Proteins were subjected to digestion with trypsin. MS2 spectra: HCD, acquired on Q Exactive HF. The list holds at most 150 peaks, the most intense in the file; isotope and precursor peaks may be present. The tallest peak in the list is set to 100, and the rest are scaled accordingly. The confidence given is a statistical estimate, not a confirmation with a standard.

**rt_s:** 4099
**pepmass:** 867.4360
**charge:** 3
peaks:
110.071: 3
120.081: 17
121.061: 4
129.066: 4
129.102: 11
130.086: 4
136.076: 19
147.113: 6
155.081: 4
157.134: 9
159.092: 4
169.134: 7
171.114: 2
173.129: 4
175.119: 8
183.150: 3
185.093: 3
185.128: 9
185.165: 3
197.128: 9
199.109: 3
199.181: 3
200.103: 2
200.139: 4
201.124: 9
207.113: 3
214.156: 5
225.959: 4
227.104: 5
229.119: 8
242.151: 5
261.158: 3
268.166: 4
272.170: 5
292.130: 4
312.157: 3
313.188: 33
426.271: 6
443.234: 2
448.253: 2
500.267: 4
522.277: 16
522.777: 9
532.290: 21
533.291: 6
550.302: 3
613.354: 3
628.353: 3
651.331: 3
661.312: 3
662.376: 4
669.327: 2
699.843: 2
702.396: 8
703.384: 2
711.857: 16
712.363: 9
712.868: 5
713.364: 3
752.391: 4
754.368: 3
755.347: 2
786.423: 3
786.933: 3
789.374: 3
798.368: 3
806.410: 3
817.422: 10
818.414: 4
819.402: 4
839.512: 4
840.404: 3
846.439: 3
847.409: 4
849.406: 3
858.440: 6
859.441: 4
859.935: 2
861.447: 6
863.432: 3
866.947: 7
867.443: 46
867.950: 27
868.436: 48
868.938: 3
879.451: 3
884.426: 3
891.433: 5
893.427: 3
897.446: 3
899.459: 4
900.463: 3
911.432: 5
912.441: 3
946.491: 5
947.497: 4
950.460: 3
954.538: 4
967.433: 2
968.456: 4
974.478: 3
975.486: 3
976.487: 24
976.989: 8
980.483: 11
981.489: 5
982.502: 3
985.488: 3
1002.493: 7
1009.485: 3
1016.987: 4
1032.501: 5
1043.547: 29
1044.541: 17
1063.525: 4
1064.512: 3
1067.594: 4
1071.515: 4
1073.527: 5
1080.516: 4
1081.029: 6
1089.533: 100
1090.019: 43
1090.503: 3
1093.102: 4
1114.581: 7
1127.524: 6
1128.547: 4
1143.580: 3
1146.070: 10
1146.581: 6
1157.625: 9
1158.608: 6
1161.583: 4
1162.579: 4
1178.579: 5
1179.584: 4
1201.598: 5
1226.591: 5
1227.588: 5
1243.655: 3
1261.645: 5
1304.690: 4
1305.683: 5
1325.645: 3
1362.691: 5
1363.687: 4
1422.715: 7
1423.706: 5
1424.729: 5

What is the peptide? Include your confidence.
#1 AYYQQTGVGPLPVVM[+15.9949]YN[+0.9840]GIPYPR (99%)

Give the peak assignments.
136.076	immonium Y
175.119	y1
207.113	a2
272.170	y2
532.290	y4
533.291	y4 13C
628.353	y5-NH3
702.396	y6
711.857	y12²⁺
712.363	y12²⁺ 13C
712.868	y12²⁺ 13C2
713.364	y12²⁺ 13C3
755.347	b6
817.422	y7
893.427	b8-H2O
911.432	b8
912.441	b8 13C
968.456	b9
980.483	y8
981.489	y8 13C
1063.525	y9-CH4SO
1127.524	y9
1178.579	b11
1179.584	b11 13C
1226.591	y10
1227.588	y10 13C
1325.645	y11
1422.715	y12